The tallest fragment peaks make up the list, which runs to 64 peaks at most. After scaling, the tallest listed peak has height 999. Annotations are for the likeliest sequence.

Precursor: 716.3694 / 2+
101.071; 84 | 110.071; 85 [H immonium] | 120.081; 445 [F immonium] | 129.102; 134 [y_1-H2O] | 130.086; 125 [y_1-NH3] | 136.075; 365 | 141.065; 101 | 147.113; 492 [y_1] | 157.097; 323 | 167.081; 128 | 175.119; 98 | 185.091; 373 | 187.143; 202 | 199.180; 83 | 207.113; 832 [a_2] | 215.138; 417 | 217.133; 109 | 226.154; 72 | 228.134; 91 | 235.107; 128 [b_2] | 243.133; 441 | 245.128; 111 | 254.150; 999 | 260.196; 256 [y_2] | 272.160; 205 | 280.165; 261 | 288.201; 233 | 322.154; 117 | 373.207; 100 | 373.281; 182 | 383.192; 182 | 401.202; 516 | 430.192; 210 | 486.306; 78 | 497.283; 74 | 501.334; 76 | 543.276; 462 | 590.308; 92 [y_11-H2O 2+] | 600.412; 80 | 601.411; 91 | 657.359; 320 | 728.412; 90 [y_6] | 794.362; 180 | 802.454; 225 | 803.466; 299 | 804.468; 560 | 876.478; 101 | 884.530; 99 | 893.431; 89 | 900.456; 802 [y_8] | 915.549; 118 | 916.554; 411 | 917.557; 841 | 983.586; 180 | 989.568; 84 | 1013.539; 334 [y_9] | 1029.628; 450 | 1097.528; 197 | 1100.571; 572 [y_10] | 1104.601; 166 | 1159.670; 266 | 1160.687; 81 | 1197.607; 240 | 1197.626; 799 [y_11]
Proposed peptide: SFPSLGDLMSHLK
Chance of being right: 99%
Formula: C64H102N16O19S; Mass error: +1.0 ppm; Bonds covered: 7 of 12; From protein: Tyrosine-protein kinase JAK1 (JAK1, P23458); Protein positions: 515-527; Protein's organism: Homo sapiens; Neutral mass: 1430.724 Da; Residues whose order the peaks leave open: S1-F2, G6-D7, L8-H11

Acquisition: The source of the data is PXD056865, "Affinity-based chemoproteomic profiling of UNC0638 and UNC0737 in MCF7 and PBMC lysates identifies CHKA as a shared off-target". Sample: Homo sapiens. Sample details: strain: peripheral blood mononuclear cells; material: whole cell lysate; extract: affinity pull-down on immobilised UNC0965 (biotinylated UNC0638). Proteolysis: trypsin. Data were collected on Q Exactive. The peak lists were processed by MaxQuant, which moves fragments of known charge to their 1+ m/z.